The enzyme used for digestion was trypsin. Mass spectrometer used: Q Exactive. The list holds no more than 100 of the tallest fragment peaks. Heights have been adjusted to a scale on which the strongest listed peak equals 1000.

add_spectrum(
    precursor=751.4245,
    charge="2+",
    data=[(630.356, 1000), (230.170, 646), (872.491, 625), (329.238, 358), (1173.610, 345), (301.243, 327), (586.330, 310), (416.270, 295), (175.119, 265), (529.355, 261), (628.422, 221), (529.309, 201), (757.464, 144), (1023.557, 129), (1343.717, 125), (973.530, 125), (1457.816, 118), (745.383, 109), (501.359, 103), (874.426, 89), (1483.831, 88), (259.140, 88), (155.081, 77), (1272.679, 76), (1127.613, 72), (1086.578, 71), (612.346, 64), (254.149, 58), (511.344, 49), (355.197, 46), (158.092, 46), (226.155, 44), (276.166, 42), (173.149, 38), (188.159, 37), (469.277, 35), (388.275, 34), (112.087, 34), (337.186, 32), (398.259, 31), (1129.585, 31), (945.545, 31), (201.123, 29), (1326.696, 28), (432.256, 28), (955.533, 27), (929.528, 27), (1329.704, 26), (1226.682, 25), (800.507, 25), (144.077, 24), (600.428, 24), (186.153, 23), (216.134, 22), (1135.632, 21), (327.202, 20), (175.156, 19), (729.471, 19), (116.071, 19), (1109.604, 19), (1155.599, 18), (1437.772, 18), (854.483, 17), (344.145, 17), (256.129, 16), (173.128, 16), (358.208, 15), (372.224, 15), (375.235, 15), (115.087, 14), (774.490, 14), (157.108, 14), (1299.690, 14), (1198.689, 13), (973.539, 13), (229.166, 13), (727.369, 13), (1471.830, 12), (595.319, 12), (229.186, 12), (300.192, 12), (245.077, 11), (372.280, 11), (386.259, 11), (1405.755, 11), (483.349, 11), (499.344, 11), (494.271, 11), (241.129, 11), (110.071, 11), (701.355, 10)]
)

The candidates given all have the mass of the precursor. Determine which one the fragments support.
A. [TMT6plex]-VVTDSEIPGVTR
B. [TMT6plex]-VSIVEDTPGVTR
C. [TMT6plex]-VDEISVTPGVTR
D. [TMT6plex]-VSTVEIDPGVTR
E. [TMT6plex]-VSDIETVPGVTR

Choice B, [TMT6plex]-VSIVEDTPGVTR. Ion types: b and y; matched: 11 for A, 19 for B, 13 for C, 12 for D and 12 for E.

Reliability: 0.99
Assignments: 630.356: y6, 230.170: tag ion, 872.491: b6, 329.238: b1, 1173.610: y11, 301.243: a1, 416.270: b2, 175.119: y1, 529.355: b3, 628.422: b4, 529.309: y5, 757.464: b5, 745.383: y7, 501.359: a3, 874.426: y8, 259.140: y2-NH3, 155.081: internal-PG, 1127.613: b9, 1086.578: y10, 612.346: y6-H2O, 254.149: internal-PGV, 511.344: b3-H2O, 355.197: internal-TPGV, 158.092: y1-NH3, 276.166: y2, 388.275: a2, 112.087: immonium R-NH3, 398.259: b2-H2O, 945.545: a7, 201.123: internal-SI, 432.256: y4, 955.533: b7-H2O, 1226.682: b10, 600.428: a4, 729.471: a5, 1109.604: b9-H2O, 1155.599: y11-H2O, 854.483: b6-H2O, 344.145: internal-VED, 256.129: internal-TPG, 173.128: internal-SI-CO, 358.208: y3-NH3, 375.235: y3, 157.108: y1-H2O, 1198.689: a10, 973.539: b7, 727.369: y7-H2O, 300.192: internal-SIV, 245.077: internal-ED